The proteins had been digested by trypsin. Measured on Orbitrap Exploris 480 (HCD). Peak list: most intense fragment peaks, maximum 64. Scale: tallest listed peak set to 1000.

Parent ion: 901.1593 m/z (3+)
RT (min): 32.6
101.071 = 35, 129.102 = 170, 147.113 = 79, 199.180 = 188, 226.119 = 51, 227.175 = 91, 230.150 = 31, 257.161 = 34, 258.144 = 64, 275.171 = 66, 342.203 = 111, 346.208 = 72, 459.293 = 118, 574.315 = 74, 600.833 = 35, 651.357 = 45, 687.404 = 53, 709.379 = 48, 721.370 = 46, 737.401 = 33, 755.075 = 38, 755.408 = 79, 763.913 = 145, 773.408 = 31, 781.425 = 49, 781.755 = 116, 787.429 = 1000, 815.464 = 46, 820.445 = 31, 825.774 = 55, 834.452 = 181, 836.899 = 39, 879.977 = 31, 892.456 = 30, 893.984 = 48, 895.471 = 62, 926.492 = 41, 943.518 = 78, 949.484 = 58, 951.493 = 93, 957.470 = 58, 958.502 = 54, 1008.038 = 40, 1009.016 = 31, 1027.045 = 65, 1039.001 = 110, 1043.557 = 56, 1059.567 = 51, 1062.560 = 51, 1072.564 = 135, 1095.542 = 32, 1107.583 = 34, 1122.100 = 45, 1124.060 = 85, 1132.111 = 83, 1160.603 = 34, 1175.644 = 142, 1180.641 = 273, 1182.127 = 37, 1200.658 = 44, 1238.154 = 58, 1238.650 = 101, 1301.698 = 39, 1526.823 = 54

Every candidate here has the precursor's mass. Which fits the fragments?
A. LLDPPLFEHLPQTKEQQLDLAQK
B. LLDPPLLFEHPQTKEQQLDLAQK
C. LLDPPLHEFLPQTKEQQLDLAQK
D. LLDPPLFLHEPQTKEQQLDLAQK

Pick C, LLDPPLHEFLPQTKEQQLDLAQK.

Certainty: confident
Peak identities: 787.429 is y20+++; 1180.641 is y20++; 199.180 is a2; 129.102 is y1-H2O; 763.913 is y13++; 1175.644 is b10; 1072.564 is y9; 459.293 is y4; 342.203 is b3; 1238.650 is y21++ isotope; 227.175 is b2; 1132.111 is y19++; 147.113 is y1; 755.408 is y13-NH3++; 943.518 is y8; 574.315 is y5; 346.208 is y3; 275.171 is y2; 1027.045 is y17++; 258.144 is y2-NH3; 895.471 is p-NH3+++; 1238.154 is y21++; 958.502 is y16++; 1526.823 is y13; 687.404 is y6; 226.119 is internal PQ; 1062.560 is b9; 893.984 is y15++; 815.464 is y7; 721.370 is internal PPLHEF; 651.357 is y11++; 1122.100 is b19++; 1200.658 is y10; 926.492 is y8-NH3; 1008.038 is b17++; 1301.698 is y11; 600.833 is y10++; 101.071 is Q immonium; 257.161 is y2-H2O; 737.401 is internal PLHEFL; 820.445 is y14++; 879.977 is b15++; 230.150 is y4++